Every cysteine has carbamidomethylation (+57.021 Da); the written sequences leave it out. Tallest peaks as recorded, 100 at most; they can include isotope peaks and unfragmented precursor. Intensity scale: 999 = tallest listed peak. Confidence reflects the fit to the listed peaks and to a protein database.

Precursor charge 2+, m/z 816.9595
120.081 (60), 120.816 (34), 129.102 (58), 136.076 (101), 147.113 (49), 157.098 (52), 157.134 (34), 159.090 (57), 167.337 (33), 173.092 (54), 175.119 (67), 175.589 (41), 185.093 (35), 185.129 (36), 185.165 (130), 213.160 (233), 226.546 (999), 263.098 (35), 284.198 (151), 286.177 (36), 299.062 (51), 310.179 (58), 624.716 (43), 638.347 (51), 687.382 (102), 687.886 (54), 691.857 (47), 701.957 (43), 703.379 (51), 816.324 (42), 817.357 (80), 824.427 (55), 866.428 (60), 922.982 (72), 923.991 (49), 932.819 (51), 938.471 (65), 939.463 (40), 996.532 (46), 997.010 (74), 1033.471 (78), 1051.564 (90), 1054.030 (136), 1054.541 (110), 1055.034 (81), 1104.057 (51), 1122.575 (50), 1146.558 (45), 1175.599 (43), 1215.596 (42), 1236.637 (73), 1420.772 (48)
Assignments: 147.113: y1, 310.179: y2, 638.347: y5, 824.427: y6, 938.471: y7, 1051.564: y8, 1122.575: y9, 1236.637: y10, 1420.772: y12, 213.160: b2, 284.198: b3, 129.102: y1-H2O, 185.165: a2, 136.076: imm(Y), 159.090: imm(W)
Suggested sequence: VLALNALNWTVQYK (prob. 99%)
Formula: C77H121N19O20
Monoisotopic mass: 1631.9035 Da
Share of listed intensity explained: 30%
Cleavages seen: 10 of 13
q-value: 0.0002
Neutral mass: 1631.904 Da

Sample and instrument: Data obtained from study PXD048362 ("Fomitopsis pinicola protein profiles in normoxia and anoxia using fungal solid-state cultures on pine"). Species of origin: Fomitopsis pinicola. The enzyme used for digestion was trypsin. The mass spectrometer used for acquisition was Orbitrap Exploris 480.